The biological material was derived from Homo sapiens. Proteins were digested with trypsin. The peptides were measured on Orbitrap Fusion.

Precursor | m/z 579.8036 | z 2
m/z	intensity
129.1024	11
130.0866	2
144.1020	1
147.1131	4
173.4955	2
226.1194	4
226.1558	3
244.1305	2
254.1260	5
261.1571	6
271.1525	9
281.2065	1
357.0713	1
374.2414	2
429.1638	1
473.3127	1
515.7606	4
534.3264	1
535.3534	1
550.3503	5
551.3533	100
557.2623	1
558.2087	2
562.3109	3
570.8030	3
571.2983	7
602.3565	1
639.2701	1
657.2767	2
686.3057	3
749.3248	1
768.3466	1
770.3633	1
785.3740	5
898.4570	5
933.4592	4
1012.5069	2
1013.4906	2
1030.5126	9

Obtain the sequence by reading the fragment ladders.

The precursor m/z of 579.8036 at charge 2+ translates to a neutral mass of 1157.593 Da.

Here is the y series, read from the C-terminus and starting from water plus a proton (19.018):
y1 147.1131: +128.0953 = K
y2 261.1571: +114.0440 = N
y3 374.2414: +113.0843 = L/I
y4 473.3127: +99.0713 = V
y5 602.3565: +129.0438 = E
y? 933.4592: +331.1027 = a gap of unknown composition
y? 1030.5126: +97.0534 = P
The whole peptide (MH+) lies 128.09 above the last y ion, matching K

b series, read from the N-terminus, starting from a proton (1.007):
b2 226.1558: +225.1485 = maybe K + P; order not shown
b? 557.2623: +331.1065 = a gap of unknown composition
b? 686.3057: +129.0434 = E
b? 785.3740: +99.0683 = V
b? 898.4570: +113.0830 = L/I
b? 1012.5069: +114.0499 = N
From the end of the b ladder to the whole peptide (MH+, less water): 128.08 = K

Combined: KP<331.1065>EVLNK. These steps give only the mass of each gap. L is written for L/I.

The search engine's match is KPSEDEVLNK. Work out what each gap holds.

SED weighs 331.102, for the gap of 331.1065.
Its calculated mass is 1157.593 Da, and the precursor gives 1157.593.

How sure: secure, 99%
What each peak is: y1 at 147.1131, y2 at 261.1571, y3 at 374.2414, y4 at 473.3127, y5 at 602.3565, y8 at 933.4592, y9 at 1030.5126, y9²⁺ at 515.7606, b2 at 226.1558, b5 at 557.2623, b6 at 686.3057, b7 at 785.3740, b8 at 898.4570, b9 at 1012.5069, y1-H2O at 129.1024, y1-NH3 at 130.0866, y2-NH3 at 244.1305, y9-NH3 at 1013.4906, b7-NH3 at 768.3466, prec-H2O²⁺ at 570.8030, prec-NH3²⁺ at 571.2983, internal PSED at 429.1638, internal PSEDE at 558.2087, internal PSEDEV at 657.2767